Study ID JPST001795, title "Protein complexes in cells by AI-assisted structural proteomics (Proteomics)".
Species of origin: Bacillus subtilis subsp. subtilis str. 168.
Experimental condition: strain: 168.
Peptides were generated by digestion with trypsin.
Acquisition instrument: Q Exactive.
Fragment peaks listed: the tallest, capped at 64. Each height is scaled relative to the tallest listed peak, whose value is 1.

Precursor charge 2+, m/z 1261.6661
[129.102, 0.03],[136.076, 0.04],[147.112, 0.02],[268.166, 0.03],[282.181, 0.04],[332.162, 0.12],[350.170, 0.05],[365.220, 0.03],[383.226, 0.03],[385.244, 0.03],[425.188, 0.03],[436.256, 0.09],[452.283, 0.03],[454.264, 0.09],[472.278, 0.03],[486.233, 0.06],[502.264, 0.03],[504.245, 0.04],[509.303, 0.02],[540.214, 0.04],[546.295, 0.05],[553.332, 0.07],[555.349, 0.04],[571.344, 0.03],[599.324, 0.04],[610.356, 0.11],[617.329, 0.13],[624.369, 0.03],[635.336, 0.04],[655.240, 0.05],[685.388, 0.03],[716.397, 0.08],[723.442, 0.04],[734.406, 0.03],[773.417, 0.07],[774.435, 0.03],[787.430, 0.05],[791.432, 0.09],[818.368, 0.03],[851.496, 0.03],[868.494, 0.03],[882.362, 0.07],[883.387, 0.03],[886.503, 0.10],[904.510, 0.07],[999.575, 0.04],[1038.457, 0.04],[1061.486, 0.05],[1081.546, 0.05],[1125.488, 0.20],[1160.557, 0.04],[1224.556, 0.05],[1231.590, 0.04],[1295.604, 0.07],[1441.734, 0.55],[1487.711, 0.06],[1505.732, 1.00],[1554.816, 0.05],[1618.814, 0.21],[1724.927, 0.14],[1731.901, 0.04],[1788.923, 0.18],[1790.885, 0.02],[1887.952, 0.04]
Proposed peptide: YSVLTAVGLLPIAVSGVNIDDMM[Oxidation]K
Conf.: low, 50%
Lower-ranked matches: YSVLTAVGLLPIAVSGVNIDDM[Oxidation]MK - low, 45%
Protein: Glucose-6-phosphate isomerase (pgi, P80860) | Residues: 208-231 | Species: Bacillus subtilis
Marked peaks, taking the likeliest candidate:
129.102  y1-H2O
136.076  imm(Y)
147.112  y1
282.181  internal PIA
332.162  b3-H2O
350.170  b3
385.244  internal VLTA
425.188  y3
540.214  y4
546.295  b5-H2O
617.329  b6-H2O
635.336  b6
655.240  y5
716.397  b7-H2O
734.406  b7
773.417  b8-H2O
791.432  b8
818.368  y7-CH4SO
882.362  y7
886.503  b9-H2O
904.510  b9
999.575  b10-H2O
1038.457  y9
1061.486  y10-CH4SO
1125.488  y10
1160.557  y11-CH4SO
1224.556  y11
1231.590  y12-CH4SO
1295.604  y12
1441.734  y14-CH4SO
1487.711  y14-H2O
1505.732  y14
1554.816  y15-CH4SO
1618.814  y15
1724.927  y17-CH4SO
1731.901  y16
1788.923  y17